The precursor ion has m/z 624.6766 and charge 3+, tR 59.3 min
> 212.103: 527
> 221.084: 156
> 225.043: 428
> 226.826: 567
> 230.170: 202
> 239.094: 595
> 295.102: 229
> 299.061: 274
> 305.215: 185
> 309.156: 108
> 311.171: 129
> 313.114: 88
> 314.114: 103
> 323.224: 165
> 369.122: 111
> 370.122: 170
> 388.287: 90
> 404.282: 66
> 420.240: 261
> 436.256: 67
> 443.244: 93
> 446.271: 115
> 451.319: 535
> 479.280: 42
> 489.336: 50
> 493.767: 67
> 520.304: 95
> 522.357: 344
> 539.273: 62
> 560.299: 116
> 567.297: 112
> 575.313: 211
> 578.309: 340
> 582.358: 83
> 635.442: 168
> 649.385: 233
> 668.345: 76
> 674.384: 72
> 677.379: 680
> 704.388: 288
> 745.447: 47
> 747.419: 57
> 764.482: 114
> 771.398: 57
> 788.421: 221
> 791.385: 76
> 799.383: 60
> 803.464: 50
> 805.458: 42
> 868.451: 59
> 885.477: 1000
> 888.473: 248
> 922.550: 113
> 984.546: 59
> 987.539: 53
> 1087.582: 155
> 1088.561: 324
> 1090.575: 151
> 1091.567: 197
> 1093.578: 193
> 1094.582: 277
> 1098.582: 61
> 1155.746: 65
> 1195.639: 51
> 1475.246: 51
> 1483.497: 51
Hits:
  [TMTpro]-N[Deamidated]GTVPNVPNVEVTAR | 99%
Mass error: +0.3 ppm
Share of listed intensity explained: 35%
Neutral mass: 1871.008 Da
Stretches of unproven order: G2-T3, V12-R15
Fragment ions: 305.215 is whole tag, 311.171 is VPN internal, 420.240 is b1, 443.244 is y8++, 446.271 is y4, 560.299 is b3-H2O, 575.313 is y5, 578.309 is b3, 649.385 is a4, 674.384 is y6, 677.379 is b4, 771.398 is y7-NH3, 788.421 is y7, 868.451 is y8-NH3, 885.477 is y8, 888.473 is b6, 984.546 is y9, 987.539 is b7, 1098.582 is y10, 1195.639 is y11

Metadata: Digestion of the proteins employed trypsin. The spectra were recorded on Orbitrap Fusion Lumos.